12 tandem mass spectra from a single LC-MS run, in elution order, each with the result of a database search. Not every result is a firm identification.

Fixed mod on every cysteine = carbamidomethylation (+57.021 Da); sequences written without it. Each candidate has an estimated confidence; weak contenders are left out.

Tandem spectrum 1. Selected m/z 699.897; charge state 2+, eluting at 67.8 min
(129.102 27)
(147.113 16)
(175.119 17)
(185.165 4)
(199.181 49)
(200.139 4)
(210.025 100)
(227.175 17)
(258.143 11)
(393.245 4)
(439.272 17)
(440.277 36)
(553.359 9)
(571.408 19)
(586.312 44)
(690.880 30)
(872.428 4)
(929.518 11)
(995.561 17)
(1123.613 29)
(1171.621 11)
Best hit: LLNQADRLAQQK via the M+1 peak
Reliability: 90%
Alternative assignments: none
Molecular formula: C59H104N20O19 | Intensity explained: 55% | Bonds covered: 5 of 11 | Neutral mass: 1397.779 Da (M+1 peak) | Order not fixed by the main ion series: N3-Q4, A5-A9
Explained peaks: 129.10 [y1-18] | 147.11 [y1] | 199.18 [a2] | 227.18 [b2] | 258.14 [y2-17] | 586.31 [y10(2+)] | 690.88 [p-17(2+)] | 929.52 [y8] | 995.56 [b9] | 1123.61 [b10] | 1171.62 [y10]

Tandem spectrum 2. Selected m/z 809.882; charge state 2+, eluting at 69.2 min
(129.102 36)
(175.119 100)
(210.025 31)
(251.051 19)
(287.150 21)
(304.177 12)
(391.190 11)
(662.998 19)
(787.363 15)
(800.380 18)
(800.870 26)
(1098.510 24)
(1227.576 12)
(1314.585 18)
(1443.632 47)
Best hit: FRSEYSATGVETDR via the M+1 peak
Reliability: 85%
Alternative assignments: none
Molecular formula: C68H104N20O26 | Intensity explained: 71% | Bonds covered: 4 of 13 | Neutral mass: 1617.749 Da (M+1 peak) | Order not fixed by the main ion series: F1-R2, S3-V10, T12-D13
Explained peaks: 175.12 [y1] | 287.15 [b2-17] | 304.18 [b2] | 391.19 [y3] | 800.38 [p-18(2+)] | 800.87 [p-17(2+)] | 1098.51 [b10] | 1227.58 [b11] | 1314.59 [y12] | 1443.63 [b13]

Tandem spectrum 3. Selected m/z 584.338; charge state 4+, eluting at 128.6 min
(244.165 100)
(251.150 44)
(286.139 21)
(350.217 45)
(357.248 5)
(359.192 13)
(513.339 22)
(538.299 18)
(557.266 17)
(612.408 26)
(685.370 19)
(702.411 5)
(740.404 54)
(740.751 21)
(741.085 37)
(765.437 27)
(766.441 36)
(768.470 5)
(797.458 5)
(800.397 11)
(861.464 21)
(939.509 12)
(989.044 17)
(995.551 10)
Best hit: IDGRDNKTVRPLNIEVGVLPK via the M+1 peak
Reliability: 99%
Alternative assignments: none
Molecular formula: C102H177N31O31 | Intensity explained: 61% | Bonds covered: 10 of 20 | Neutral mass: 2333.323 Da (M+1 peak) | Order not fixed by the main ion series: R4-D5, N6-N13, I14-E15, P20-K21
Explained peaks: 244.17 [y2] | 286.14 [b3] | 357.25 [y3] | 513.34 [y5] | 557.27 [b5] | 612.41 [y6] | 702.41 [y19(3+)] | 740.40 [b13(2+)] | 740.75 [y20(3+)] | 741.09 [y20(3+) iso1] | 861.46 [b15(2+)] | 939.51 [b17(2+)] | 989.04 [b18(2+)]

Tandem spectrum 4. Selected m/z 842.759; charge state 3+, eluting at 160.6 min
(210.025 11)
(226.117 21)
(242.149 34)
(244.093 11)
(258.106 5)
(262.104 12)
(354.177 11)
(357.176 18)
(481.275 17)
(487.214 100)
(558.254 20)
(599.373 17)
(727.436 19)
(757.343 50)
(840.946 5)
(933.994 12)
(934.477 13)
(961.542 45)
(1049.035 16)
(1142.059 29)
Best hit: LQDATEWGKWYGQPHGAPELLK via the M+2 peak
Reliability: 90%
Alternative assignments: none
Molecular formula: C117H170N30O33 | Intensity explained: 52% | Bonds covered: 8 of 21 | Neutral mass: 2525.255 Da (M+2 peak) | Order not fixed by the main ion series: L1-Q2, T5-E6, G8-Q13, P14-H15, G16-A17, P18-K22
Explained peaks: 226.12 [QP internal] | 242.15 [b2] | 244.09 [QD internal] | 357.18 [b3] | 481.28 [y9(2+)] | 599.37 [y5] | 727.44 [y7] | 840.95 [y15(2+)] | 933.99 [y16(2+)] | 961.54 [y9] | 1049.04 [y18(2+)] | 1142.06 [y20(2+)]

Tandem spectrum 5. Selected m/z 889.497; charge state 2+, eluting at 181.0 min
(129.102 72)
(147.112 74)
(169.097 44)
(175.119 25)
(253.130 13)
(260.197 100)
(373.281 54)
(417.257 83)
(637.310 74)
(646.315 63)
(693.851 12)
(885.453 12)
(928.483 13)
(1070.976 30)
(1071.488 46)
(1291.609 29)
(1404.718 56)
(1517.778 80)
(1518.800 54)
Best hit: TRLQTAEQFESILLK via the M+1 peak
Reliability: 90%
Alternative assignments: none
Molecular formula: C79H133N21O25 | Intensity explained: 67% | Bonds covered: 5 of 14 | Neutral mass: 1776.979 Da (M+1 peak) | Order not fixed by the main ion series: T1-Q8, F9-S11
Explained peaks: 129.10 [y1-18] | 147.11 [y1] | 260.20 [y2] | 373.28 [y3] | 637.31 [b11-18(2+)] | 646.32 [b11(2+)] | 693.85 [b12-18(2+)] | 928.48 [b8] | 1291.61 [b11] | 1404.72 [b12] | 1517.78 [b13]

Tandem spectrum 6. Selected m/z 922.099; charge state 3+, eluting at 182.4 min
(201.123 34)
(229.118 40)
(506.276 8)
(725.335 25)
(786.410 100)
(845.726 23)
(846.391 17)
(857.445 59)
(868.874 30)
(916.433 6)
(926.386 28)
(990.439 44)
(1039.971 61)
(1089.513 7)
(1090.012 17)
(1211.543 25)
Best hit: DILDEVVKDGDDSQRQEAEDMLSR via the M+1 peak
Reliability: 90%
Alternative assignments: none
Molecular formula: C111H183N33O47S | Intensity explained: 65% | Bonds covered: 9 of 23 | Neutral mass: 2763.275 Da (M+1 peak) | Order not fixed by the main ion series: D1-I2, D4-E5, G10-D12, S13-D20, M21-R24
Explained peaks: 201.12 [a2] | 229.12 [b2] | 506.28 [y4] | 725.34 [y12(2+)] | 845.73 [y22(3+)] | 868.87 [y15(2+)] | 926.39 [y16(2+)] | 990.44 [y17(2+)] | 1039.97 [y18(2+)] | 1089.51 [y19(2+)] | 1090.01 [y19(2+) iso1] | 1211.54 [y21(2+)]

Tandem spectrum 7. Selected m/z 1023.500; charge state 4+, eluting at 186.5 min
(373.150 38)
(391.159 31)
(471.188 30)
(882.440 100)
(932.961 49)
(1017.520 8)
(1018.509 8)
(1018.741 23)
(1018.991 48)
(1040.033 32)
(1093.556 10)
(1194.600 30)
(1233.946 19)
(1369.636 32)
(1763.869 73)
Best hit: QFDPLTGSPLTHEACDQLTITPNSGTLTAEQFDEKVK via the M+2 peak
Reliability: 60%
Alternative assignments: none
Neutral mass: 4089.971 Da (M+2 peak)
Explained peaks: 373.15 [b3-18] | 391.16 [b3] | 471.19 [b4-17] | 882.44 [y16(2+)] | 932.96 [y17(2+)] | 1018.51 [p-18(4+)] | 1018.74 [p-17(4+)] | 1018.99 [p-17(4+) iso1] | 1040.03 [y19(2+)] | 1093.56 [y9] | 1194.60 [y10] | 1763.87 [y16]

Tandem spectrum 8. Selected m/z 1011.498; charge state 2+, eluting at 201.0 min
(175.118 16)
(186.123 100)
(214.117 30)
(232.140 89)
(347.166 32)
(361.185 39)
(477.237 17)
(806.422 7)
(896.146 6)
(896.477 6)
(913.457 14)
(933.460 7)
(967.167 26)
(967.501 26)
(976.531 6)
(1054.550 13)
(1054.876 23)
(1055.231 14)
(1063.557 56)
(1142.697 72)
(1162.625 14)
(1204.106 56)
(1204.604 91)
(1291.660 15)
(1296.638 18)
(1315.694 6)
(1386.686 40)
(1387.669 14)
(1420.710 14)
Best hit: DSGVELEEVSAVVMVGGSTR via the M+1 peak
Reliability: 90%
Alternative assignments: none
Molecular formula: C83H141N23O33S | Intensity explained: 19% | Bonds covered: 8 of 19 | Neutral mass: 2020.981 Da (M+1 peak) | Order not fixed by the main ion series: D1-L6, A11-V12, V13-V15, G16-T19
Explained peaks: 175.12 [y1] | 477.24 [y5] | 806.42 [y8] | 976.53 [y10] | 1063.56 [y11] | 1162.63 [y12] | 1291.66 [y13] | 1296.64 [b13-18] | 1420.71 [y14]

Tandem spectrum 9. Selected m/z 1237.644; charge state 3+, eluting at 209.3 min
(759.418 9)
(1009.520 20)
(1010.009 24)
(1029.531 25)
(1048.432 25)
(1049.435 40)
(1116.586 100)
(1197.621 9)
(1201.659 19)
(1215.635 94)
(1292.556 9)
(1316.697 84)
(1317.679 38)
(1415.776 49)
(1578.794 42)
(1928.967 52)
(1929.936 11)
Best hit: M(+15.99)VVRQPLELTESVEKFDIYVTVSGGGVSGQAGAIR via the M+2 peak
Reliability: 30%
Alternative assignments: M(+15.99)VVRQ(+0.98)PLELTESVEKFDIYVTVSGGGVSGQAGAIR via the M+1 peak 25%
Neutral mass: 3709.910 Da (M+2 peak)
Explained peaks for the leading candidate: 759.42 [y8] | 1009.52 [b17(2+)] | 1029.53 [y12] | 1116.59 [y13] | 1197.62 [y14-18] | 1215.64 [y14] | 1316.70 [y15] | 1415.78 [y16] | 1578.79 [y17]

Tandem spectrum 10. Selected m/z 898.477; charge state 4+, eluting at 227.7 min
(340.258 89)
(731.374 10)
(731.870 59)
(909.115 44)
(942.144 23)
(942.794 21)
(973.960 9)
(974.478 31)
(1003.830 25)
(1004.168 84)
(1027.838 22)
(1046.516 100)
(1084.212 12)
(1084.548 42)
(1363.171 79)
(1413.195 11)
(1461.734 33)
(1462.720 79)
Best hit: IIILGAGQVGGTLAEHLASEANDITVVDTDGDRLR via the M+1 peak
Reliability: 60%
Alternative assignments: none
Neutral mass: 3589.879 Da (M+1 peak)
Explained peaks: 340.26 [b3] | 731.37 [y6] | 909.12 [y26(3+)] | 942.14 [y27(3+)] | 973.96 [y18(2+)] | 1003.83 [y29(3+)] | 1004.17 [y29(3+) iso1] | 1046.52 [y9] | 1084.21 [y32(3+)] | 1084.55 [y32(3+) iso1] | 1363.17 [y26(2+)]

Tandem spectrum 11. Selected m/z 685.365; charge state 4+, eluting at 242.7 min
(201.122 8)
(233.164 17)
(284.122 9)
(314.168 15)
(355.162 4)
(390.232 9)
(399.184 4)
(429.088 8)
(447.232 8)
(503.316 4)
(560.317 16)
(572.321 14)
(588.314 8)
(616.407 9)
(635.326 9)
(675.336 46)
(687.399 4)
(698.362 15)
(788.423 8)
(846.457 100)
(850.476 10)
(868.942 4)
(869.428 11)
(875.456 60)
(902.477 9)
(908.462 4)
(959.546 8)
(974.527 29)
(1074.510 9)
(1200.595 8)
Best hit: VVDLPSGGSIVIDPTEALVSIDINSAR via the M+1 peak
Reliability: 90%
Alternative assignments: none
Molecular formula: C119H201N31O42 | Intensity explained: 40% | Bonds covered: 7 of 26 | Neutral mass: 2737.431 Da (M+1 peak) | Order not fixed by the main ion series: V1-D3, L4-L18, N24-R27
Explained peaks: 314.17 [b3] | 399.18 [PTEA internal] | 447.23 [y4] | 560.32 [y5] | 675.34 [y6] | 788.42 [y7] | 875.46 [y8] | 974.53 [y9]

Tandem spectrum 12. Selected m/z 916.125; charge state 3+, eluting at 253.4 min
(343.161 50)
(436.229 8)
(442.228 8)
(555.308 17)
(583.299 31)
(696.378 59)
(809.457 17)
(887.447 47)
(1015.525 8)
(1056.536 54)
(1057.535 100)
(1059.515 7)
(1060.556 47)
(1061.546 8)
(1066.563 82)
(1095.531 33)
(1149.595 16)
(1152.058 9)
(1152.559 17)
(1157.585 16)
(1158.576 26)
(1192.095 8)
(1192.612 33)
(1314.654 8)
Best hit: AGVDVLCFGGTKN(+0.98)GMAVGEAILFFNR via the M+2 peak
Reliability: 90%
Alternative assignments: none
Molecular formula: C122H190N32O36S2 | Intensity explained: 52% | Bonds covered: 9 of 25 | Neutral mass: 2745.353 Da (M+2 peak) | Order not fixed by the main ion series: A1-D4, F8-V17, G18-A20, F24-R26
Explained peaks: 343.16 [b4] | 436.23 [y3] | 442.23 [b5] | 555.31 [b6] | 583.30 [y4] | 696.38 [y5] | 809.46 [y6] | 1015.53 [y19(2+)] | 1066.56 [y9] | 1095.53 [y20(2+)] | 1152.06 [y21(2+)] | 1152.56 [y21(2+) iso1] | 1192.61 [y22-18(2+)]

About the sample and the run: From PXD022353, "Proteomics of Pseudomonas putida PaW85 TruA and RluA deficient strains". The biological material was derived from Pseudomonas putida KT2440. Sample conditions: strain: PaW85 (KT2440 isogenic); material: whole cells; genotype: rluA deletion; medium: M9 glucose + casamino acids; time: mid-log phase. The sample was digested using trypsin. Note that the instrument was LTQ Orbitrap XL.